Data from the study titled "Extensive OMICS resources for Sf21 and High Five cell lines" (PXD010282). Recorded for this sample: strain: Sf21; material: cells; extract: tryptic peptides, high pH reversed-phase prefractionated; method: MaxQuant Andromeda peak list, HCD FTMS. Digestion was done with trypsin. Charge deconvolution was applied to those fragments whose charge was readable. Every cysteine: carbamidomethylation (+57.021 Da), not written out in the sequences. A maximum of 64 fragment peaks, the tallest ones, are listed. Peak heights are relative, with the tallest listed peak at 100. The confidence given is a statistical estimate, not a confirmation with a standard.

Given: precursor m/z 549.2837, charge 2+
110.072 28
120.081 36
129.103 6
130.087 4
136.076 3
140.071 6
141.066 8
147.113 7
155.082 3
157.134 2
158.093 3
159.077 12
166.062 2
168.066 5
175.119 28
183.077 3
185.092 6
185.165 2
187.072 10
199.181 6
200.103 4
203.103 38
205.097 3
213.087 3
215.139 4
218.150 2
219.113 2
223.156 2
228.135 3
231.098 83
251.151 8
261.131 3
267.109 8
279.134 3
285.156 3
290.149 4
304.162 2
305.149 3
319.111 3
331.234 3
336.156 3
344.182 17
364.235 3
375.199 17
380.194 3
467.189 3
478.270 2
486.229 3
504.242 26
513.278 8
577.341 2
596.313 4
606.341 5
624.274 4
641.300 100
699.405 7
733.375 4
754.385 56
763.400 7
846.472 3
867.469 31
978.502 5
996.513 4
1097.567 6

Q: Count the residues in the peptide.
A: Residue count: 9.

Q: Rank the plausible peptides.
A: TEILHEAER (99%)

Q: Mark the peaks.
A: [(110.07, "immonium H"), (158.09, "y1-NH3"), (175.12, "y1"), (203.10, "a2"), (213.09, "b2-H2O"), (223.16, "internal-LH-CO"), (231.10, "b2"), (251.15, "internal-LH"), (267.11, "internal-HE"), (304.16, "y2"), (344.18, "b3"), (364.24, "internal-ILH"), (375.20, "y3"), (380.19, "internal-LHE"), (467.19, "internal-HEAE"), (486.23, "y4-H2O"), (504.24, "y4"), (624.27, "y5-NH3"), (641.30, "y5"), (754.39, "y6"), (867.47, "y7"), (978.50, "y8-H2O"), (996.51, "y8"), (1097.57, "precursor")]

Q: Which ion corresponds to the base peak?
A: m/z 641.300: y5, the last 5 residues (HEAER), charge 1+.

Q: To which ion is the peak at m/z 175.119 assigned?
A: The ion y1 accounts for m/z 175.119: the last residue (R), charge 1+.

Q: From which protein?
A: Eukaryotic translation initiation factor 5 (LOC118267830, A0A9R0DP28, Spodoptera frugiperda), residues 285 to 293 (not unique: other genes encoding it, 1).

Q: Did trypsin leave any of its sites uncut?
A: Count: 0.